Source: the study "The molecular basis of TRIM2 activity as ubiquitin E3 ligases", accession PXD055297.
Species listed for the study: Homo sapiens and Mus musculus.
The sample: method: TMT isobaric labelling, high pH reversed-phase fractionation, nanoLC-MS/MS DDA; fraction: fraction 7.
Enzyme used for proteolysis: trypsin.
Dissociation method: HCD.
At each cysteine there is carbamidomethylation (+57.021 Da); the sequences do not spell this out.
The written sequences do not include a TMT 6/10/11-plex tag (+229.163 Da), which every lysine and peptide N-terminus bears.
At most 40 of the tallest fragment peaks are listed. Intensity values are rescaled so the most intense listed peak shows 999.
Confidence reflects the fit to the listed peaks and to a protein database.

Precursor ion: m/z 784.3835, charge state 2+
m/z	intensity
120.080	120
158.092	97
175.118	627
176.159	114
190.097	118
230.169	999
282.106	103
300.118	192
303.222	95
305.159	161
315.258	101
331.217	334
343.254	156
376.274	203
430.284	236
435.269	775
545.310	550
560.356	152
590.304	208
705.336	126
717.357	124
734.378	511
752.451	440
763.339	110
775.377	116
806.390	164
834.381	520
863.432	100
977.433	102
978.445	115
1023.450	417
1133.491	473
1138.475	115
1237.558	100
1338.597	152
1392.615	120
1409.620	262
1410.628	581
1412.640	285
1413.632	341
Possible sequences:
1) TVDCEPSDLFR 99%
PTMs: only the fixed ones
Chemical formula: C64[13C]4H107N16[15N]O23S
Precursor error: -1.7 ppm
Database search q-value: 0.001
Measured neutral mass: 1566.752 Da
Order taken from the database: P6-D8, L9-F10
Assignments:
120.080 Imm-F
158.092 y1-17
175.118 y1
230.169 intact tag
282.106 int(PSD-18)
300.118 int(PSD)
303.222 a1
305.159 y2-17
331.217 b1
430.284 b2
435.269 y3
545.310 b3
705.336 b4
717.357 y6-17
734.378 y6
775.377 precursor-18^2
806.390 a5
834.381 b5
1023.450 y8
1133.491 b8
1138.475 y9